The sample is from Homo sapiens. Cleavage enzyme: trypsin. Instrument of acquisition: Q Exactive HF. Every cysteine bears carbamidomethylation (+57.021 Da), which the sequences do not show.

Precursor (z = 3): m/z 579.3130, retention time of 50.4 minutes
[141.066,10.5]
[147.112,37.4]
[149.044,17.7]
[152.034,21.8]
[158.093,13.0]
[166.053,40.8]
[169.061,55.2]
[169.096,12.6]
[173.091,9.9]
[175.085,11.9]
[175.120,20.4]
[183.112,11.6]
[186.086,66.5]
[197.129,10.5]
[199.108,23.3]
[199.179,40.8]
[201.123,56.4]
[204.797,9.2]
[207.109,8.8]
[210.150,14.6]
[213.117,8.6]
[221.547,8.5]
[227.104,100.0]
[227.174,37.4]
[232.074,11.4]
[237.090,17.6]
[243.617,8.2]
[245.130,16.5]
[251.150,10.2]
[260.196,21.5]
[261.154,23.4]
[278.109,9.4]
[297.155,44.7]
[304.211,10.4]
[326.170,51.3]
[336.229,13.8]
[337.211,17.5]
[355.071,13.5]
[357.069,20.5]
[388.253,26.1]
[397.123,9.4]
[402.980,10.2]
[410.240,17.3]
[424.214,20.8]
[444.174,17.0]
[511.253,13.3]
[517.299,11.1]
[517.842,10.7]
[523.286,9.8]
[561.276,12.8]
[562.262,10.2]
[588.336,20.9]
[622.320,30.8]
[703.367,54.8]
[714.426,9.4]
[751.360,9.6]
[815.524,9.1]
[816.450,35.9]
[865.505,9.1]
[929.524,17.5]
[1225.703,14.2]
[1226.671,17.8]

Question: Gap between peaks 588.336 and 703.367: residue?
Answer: Between the peaks lies a gap of 115.031, matching aspartate (D), for which the residue mass is 115.027.

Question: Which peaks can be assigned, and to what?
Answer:
147.112 y1 +K
260.196 y2 +I
388.253 y4 +GA
517.299 y5 +E
588.336 y6 +A
703.367 y7 +D
816.450 y8 +L
929.524 y9 +L
186.086 b2 +GQ
511.253 b5 +PEV
169.061 b2-17
158.093 a2
297.155 internal-PAQ
326.170 internal-PEV
410.240 internal-PAQL
622.320 internal-PEVPAQ

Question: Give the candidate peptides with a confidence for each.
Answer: GQPEVPAQLLDAEGAIK
Confidence: 99%

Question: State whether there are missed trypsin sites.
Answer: Missed sites: 0.

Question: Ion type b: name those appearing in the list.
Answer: b2 and b5.

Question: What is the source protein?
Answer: Calcium-binding tyrosine phosphorylation-regulated protein (CABYR, O75952), residues 394 to 410.